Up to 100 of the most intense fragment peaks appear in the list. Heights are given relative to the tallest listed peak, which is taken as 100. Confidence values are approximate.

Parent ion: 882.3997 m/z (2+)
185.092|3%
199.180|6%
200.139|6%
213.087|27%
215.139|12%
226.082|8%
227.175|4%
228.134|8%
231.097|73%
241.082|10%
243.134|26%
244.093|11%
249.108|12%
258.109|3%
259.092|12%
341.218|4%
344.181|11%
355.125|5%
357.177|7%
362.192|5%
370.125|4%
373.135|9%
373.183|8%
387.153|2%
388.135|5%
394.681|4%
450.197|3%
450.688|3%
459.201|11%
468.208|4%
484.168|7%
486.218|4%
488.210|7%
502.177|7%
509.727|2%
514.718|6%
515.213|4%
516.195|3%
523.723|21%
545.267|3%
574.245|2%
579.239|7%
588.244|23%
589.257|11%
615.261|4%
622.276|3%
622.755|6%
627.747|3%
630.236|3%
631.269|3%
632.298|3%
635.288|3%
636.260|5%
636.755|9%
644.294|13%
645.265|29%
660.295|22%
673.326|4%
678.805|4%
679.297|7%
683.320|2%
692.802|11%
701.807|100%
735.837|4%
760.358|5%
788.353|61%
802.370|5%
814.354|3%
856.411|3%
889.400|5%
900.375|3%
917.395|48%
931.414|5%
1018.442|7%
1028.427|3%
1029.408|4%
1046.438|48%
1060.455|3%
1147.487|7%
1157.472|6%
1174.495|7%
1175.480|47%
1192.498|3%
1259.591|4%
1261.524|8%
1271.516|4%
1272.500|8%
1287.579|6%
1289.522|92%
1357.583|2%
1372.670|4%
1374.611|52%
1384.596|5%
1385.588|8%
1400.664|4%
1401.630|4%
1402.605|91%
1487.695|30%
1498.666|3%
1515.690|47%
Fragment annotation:
249.108,y2
362.192,y3
373.183,b3
488.210,b4
589.257,b5
660.295,b6
788.353,b7
394.681,b7^2
917.395,b8
459.201,b8^2
1046.438,b9
523.723,b9^2
1175.480,b10
588.244,b10^2
1289.522,b11
645.265,b11^2
1402.605,b12
701.807,b12^2
1515.690,b13
231.097,y2-H2O
344.181,y3-H2O
900.375,b8-NH3
450.197,b8-H2O^2
450.688,b8-NH3^2
1028.427,b9-H2O
1029.408,b9-NH3
514.718,b9-H2O^2
515.213,b9-NH3^2
1157.472,b10-H2O
579.239,b10-H2O^2
1271.516,b11-H2O
1272.500,b11-NH3
636.260,b11-H2O^2
636.755,b11-NH3^2
1384.596,b12-H2O
1385.588,b12-NH3
692.802,b12-H2O^2
1498.666,b13-NH3
814.354,b14-NH3^2
632.298,a6
760.358,a7
889.400,a8
1018.442,a9
1147.487,a10
1261.524,a11
1374.611,a12
1487.695,a13
199.180,LI-CO internal
200.139,NL-CO internal
215.139,IE-CO internal
226.082,EN-H2O internal
227.175,LI internal
228.134,NL internal
241.082,EE-H2O internal
243.134,IE internal
244.093,EN internal
258.109,QE internal
259.092,EE internal
341.218,NLI internal
355.125,EEN-H2O internal
357.177,ENL internal
370.125,EEE-H2O internal
373.135,EEN internal
387.153,QEE internal
388.135,EEE internal
486.218,EENL internal
502.177,EEEN internal
516.195,QEEE internal
Possible peptides:
1. DTRDTAQEEENLIET: secure, 99%
Mods: none | Monoisotopic mass: 1762.7857 Da | Mass error: -0.5 ppm | Matched intensity: 88% | Cleavages seen: 11 of 14 | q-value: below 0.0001 | Protein match: Vacuolar proton pump subunit B (CTHT_0005300, G0RY39) | Location: 496-510

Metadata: Material from Thermochaetoides thermophila was analysed. Conditions of this sample: material: purified mitochondrial complex I. Digestion protease: trypsin. Peptides were fragmented with HCD and the spectra were recorded on Orbitrap Fusion Lumos.